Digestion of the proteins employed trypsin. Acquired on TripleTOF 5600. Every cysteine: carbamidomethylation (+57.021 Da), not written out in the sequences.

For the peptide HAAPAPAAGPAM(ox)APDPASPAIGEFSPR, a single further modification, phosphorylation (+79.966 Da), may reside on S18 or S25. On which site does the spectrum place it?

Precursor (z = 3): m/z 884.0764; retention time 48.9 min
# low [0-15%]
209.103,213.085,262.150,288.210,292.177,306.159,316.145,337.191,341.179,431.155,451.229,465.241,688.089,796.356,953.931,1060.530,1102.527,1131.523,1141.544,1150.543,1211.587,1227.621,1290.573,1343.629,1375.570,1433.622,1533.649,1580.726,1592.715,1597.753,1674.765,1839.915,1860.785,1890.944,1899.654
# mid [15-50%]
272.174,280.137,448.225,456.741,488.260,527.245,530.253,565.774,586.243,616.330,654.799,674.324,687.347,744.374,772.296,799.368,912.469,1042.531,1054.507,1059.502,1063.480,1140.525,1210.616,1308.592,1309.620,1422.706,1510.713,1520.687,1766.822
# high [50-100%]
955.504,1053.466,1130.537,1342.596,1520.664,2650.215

The modification is placed on S25, which gives HAAPAPAAGPAM(ox)APDPASPAIGEFS(ph)PR. Checked against y_9 2+ at 527.245, y_4 at 586.243 and y_6 at 772.296: S25 fits, no fit for S18.

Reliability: 99%
Assigned peaks: 209.103 (b_2), 213.085 (int(PD)), 272.174 (y_2), 280.137 (b_3), 448.225 (b_5), 456.741 (b_11 2+), 465.241 (int(PAPAAG)), 488.260 (y_4-H3PO4), 527.245 (y_9 2+), 530.253 (b_12 2+), 565.774 (b_13 2+), 586.243 (y_4), 616.330 (b_7), 654.799 (y_12 2+), 674.324 (y_6-H3PO4), 687.347 (b_8), 744.374 (b_9), 772.296 (y_6), 796.356 (y_15 2+), 799.368 (b_18 2+), 912.469 (b_11), 953.931 (y_18 2+), 955.504 (y_9-H3PO4), 1042.531 (y_10-H3PO4), 1053.466 (y_9), 1059.502 (b_12), 1130.537 (b_13), 1140.525 (y_10), 1210.616 (y_12-H3PO4), 1290.573 (y_12-H2O), 1308.592 (y_12), 1342.596 (b_15), 1422.706 (y_14-H3PO4), 1510.713 (b_17), 1520.687 (y_14), 1597.753 (b_18), 2650.215 (prec)